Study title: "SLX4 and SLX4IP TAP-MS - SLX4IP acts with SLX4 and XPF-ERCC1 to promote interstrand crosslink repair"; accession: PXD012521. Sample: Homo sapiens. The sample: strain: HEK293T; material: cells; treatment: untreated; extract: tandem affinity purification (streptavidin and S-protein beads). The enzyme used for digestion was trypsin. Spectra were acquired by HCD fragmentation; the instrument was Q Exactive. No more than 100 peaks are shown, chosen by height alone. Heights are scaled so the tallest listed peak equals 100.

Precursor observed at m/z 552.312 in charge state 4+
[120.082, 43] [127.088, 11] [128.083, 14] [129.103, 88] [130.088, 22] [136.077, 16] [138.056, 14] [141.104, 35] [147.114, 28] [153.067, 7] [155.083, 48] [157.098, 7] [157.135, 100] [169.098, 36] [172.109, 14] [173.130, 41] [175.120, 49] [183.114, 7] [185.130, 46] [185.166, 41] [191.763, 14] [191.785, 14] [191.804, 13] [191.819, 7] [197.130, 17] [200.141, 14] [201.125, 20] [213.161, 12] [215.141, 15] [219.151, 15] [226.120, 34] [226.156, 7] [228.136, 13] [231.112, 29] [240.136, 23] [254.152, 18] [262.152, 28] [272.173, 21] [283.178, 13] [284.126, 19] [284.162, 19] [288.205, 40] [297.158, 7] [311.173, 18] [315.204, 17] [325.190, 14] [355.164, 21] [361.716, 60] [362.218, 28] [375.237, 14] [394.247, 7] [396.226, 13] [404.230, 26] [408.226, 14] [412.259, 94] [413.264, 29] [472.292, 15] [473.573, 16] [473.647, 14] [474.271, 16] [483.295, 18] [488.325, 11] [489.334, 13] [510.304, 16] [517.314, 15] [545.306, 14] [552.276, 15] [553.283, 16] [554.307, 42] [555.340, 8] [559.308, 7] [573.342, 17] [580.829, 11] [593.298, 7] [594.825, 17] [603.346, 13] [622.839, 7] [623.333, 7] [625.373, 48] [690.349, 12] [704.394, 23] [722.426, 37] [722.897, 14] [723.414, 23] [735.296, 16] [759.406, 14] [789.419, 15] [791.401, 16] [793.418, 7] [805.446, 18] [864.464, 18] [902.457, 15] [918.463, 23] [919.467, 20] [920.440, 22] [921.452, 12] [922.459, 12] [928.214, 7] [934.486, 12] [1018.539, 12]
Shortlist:
1. APADPGKAGVPGVAAPGAPAAAPPAK (near certain, 99%)
Mods: none | Calculated monoisotopic mass: 2205.1906 Da | Share of listed intensity explained: 41% | Bonds covered: 14 of 25 | Protein: Serine/threonine-protein kinase PLK1 (PLK1, P53350) | Residues: 13-38 | Taxon: Homo sapiens | Measured neutral mass: 2205.219 Da | Order taken from the database: A1-P2, P5-V10, P11-G12, P16-A18, P24-A25
Fragment annotation: 147.114 -> y1; 315.204 -> y3; 412.259 -> y4; 483.295 -> y5; 625.373 -> y7; 722.426 -> y8; 361.716 -> y8^2; 474.271 -> y11^2; 545.306 -> y13^2; 169.098 -> b2; 240.136 -> b3; 355.164 -> b4; 864.464 -> b10; 1018.539 -> b12; 559.308 -> b13^2; 594.825 -> b14^2; 129.103 -> y1-H2O; 130.088 -> y1-NH3; 200.141 -> y2-H2O; 201.125 -> y2-NH3; 394.247 -> y4-H2O; 141.104 -> a2; 226.120 -> internal APG; 228.136 -> internal AGV; 254.152 -> internal GVP; 283.178 -> internal PGK; 284.126 -> internal PAD; 297.158 -> internal AAPG; 311.173 -> internal GVPG; 325.190 -> internal AGVP; 396.226 -> internal PGVAA; 408.226 -> internal PAAAP; 510.304 -> internal PGKAGV; 362.218 -> y8^2 iso1; 413.264 -> y4 iso1